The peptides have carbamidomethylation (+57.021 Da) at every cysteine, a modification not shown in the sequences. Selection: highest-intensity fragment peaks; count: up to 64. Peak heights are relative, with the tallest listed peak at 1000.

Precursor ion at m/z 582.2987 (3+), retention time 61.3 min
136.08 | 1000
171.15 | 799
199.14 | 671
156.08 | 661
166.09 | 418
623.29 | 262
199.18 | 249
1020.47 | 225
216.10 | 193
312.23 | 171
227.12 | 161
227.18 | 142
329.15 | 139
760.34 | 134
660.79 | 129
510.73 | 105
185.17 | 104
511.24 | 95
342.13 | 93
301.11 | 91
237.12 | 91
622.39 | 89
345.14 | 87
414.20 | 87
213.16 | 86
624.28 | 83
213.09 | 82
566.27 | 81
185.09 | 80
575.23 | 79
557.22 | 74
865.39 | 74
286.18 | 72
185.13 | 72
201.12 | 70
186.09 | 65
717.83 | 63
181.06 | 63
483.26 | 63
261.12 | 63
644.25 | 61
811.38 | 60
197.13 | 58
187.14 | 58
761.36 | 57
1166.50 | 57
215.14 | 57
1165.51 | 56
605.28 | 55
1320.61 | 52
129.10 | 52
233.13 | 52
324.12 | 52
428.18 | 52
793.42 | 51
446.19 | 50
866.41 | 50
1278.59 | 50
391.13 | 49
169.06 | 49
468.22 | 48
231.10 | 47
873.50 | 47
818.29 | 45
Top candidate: VVILGQDPYHGPNQAH [0.99]
Modifications: none | Formula: C78H117N23O23 | Calculated mass: 1743.8693 Da | Mass error: +2.9 ppm | Matched intensity: 64% | Backbone bonds with an ion: 9 of 15 | From protein: Uracil-DNA glycosylase (UNG, P13051) | Species: Homo sapiens | Neutral mass: 1743.874 Da | Order not fixed by the main ion series: G5-D7, P8-Y9, P12-Q14
Explained peaks:
- 156.08: y1+
- 227.12: y2+
- 566.27: y5+
- 623.29: y6+
- 760.34: y7+
- 1020.47: y9+
- 510.73: y9++
- 660.79: y12++
- 199.14: b2+
- 312.23: b3+
- 171.15: a2+
- 185.09: internal DP-CO
- 185.17: internal VI-CO
- 186.09: internal GQ
- 199.18: internal IL-CO
- 213.09: internal DP
- 213.16: internal VI
- 227.18: internal IL
- 233.13: internal PY-CO
- 261.12: internal PY
- 301.11: internal GQD
- 414.20: internal LGQD
- 136.08: immonium Y

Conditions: Sample source (organism): Homo sapiens. The technique used to fragment the peptides was HCD.